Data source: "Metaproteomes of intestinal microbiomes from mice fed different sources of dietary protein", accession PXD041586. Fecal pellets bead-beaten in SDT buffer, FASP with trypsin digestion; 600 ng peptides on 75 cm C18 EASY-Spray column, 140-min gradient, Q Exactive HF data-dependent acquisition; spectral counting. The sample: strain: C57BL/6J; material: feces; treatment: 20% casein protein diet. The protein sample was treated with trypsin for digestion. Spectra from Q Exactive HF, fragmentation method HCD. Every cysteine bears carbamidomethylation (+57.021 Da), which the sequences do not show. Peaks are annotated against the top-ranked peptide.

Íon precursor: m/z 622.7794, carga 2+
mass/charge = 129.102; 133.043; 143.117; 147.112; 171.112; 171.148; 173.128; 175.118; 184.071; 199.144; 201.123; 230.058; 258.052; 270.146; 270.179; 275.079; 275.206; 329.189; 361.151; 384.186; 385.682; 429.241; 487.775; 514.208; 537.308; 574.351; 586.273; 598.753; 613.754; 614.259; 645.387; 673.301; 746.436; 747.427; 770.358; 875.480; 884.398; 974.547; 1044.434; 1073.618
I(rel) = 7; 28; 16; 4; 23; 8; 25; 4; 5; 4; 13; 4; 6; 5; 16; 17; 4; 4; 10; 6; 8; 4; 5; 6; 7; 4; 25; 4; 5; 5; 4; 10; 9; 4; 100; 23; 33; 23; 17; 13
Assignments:
- 175.118: y1+
- 329.189: y3+
- 586.273: y5+
- 673.301: y6+
- 770.358: y7+
- 385.682: y7++
- 884.398: y8+
- 1044.434: y9+
- 201.123: b2+
- 361.151: b3+
- 514.208: y9-NH3++
- 173.128: a2+
- 614.259: precursor-NH3++
- 275.079: internal CN
- 133.043: imm C(cam)
Candidate: SLCNPSPCGPR
Reliability: confident
Also possible: -
Modifications: only the fixed ones
Elemental formula: C49H81N17O17S2
Mass error: +0.4 ppm
Matched intensity: 59%
Cleavages seen: 7 of 10
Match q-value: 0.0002
Source protein: Keratin, type II cuticular Hb5 (Krt85, Q9Z2T6)
Protein positions: 55-65
Observed mass: 1243.544 Da
Order not shown by the fragments: S1-L2, P7-C8, G9-P10